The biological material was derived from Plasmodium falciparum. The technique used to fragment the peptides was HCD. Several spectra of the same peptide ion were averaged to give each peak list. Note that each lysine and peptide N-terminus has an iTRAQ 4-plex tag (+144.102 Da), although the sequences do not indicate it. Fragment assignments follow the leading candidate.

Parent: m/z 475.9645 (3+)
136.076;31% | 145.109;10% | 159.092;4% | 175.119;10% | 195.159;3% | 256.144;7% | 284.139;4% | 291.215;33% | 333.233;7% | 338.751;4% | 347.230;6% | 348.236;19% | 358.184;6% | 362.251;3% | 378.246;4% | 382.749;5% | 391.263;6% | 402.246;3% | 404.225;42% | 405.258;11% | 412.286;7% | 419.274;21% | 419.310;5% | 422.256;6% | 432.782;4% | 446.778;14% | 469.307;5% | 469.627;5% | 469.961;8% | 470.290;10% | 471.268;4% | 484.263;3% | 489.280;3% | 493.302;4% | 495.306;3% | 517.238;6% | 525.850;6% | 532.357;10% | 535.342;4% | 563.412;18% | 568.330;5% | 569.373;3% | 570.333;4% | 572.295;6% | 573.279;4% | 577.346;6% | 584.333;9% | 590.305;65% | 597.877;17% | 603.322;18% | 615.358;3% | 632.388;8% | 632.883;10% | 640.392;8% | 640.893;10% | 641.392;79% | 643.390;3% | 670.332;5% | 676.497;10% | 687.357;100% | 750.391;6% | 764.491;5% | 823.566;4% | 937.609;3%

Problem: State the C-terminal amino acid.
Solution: Residue: lysine (K).

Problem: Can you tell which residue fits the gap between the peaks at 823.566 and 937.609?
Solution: Gap: 114.043 | Match: asparagine (N) | Residue mass: 114.043

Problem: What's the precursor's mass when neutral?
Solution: It is 1424.872 Da, since (m/z − 1.00728) × 3 gives that value.

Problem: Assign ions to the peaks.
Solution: 291.215 y1 +K, 563.412 y2 +K, 676.497 y3 +L, 338.751 y3++, 823.566 y4 +F, 412.286 y4++, 937.609 y5 +N, 469.307 y5++, 525.850 y6++ +L, 597.877 y8++ +GS, 489.280 b4, 603.322 b5 +N, 750.391 b6 +F, 358.184 b3-H2O, 471.268 b4-H2O, 469.961 prec-H2O+++, 470.290 prec-NH3+++, 145.109 cleaved tag

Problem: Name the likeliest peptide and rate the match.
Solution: SGSLNFLKK - high, 99%

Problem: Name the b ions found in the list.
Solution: b4, b5 and b6.

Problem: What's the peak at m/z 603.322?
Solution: The peak at m/z 603.322 is assigned to b5, which represents the first 5 residues (SGSLN), charge 1+.

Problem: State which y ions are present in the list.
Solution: y1, y2, y3, y4, y5, y6 and y8.